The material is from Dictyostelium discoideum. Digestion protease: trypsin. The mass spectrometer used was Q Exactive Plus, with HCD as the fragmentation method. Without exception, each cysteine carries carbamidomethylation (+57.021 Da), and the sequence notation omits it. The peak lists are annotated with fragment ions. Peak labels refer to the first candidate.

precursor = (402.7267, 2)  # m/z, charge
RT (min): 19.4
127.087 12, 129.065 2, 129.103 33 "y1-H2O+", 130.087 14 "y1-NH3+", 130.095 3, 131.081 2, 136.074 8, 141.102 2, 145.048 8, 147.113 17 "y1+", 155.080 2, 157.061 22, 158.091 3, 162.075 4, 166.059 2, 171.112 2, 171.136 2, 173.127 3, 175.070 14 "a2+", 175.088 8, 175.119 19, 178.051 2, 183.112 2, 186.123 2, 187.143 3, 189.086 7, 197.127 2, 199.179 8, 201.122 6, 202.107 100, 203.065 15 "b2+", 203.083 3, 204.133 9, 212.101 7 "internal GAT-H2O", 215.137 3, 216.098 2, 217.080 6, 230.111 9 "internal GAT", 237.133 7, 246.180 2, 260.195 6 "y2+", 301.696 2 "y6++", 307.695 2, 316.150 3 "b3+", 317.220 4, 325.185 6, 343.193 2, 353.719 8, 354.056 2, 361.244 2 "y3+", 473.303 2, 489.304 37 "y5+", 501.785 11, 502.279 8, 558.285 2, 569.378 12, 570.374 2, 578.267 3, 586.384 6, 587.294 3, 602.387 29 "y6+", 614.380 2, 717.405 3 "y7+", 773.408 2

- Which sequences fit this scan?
  SDIGATIK (0.90); or SIDQTIK (0.05)

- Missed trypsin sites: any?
  No site was missed.